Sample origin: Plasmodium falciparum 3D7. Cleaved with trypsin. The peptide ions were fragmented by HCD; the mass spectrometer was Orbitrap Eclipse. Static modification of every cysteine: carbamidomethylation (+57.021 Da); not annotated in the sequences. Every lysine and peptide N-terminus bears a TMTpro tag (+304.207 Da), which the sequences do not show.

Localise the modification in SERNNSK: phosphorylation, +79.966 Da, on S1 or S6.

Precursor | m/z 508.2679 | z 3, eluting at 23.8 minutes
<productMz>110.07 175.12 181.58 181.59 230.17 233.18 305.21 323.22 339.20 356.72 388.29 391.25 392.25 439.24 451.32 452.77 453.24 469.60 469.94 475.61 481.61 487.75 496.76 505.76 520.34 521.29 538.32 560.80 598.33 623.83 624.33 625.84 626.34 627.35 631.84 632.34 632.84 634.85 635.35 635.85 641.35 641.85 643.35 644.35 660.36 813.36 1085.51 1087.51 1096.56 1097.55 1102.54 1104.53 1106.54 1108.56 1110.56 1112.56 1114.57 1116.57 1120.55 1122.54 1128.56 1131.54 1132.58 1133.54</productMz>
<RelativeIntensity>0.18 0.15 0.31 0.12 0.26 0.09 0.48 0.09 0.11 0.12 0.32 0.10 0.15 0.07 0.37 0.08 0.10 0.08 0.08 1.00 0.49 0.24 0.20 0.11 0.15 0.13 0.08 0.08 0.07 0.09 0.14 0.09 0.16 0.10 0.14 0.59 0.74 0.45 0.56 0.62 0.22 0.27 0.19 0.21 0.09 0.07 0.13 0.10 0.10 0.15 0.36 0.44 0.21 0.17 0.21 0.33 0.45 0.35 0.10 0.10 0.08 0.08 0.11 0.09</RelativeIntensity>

Modification site S6, peptide SERNNS[Phospho]K. b3++ at 339.20, b1 at 392.25 and b2 at 521.29 can be matched with the modification on S6, but not with it on S1.

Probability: 99%
Peaks accounted for:
intact tag: 305.21
b3++: 339.20
b1: 392.25
y1: 451.32
y5-H3PO4++: 452.77
b5++: 453.24
precursor-H3PO4+++: 475.61
b6-H3PO4++: 487.75
y2-H3PO4: 520.34
b2: 521.29
b3-NH3: 660.36
y6: 1131.54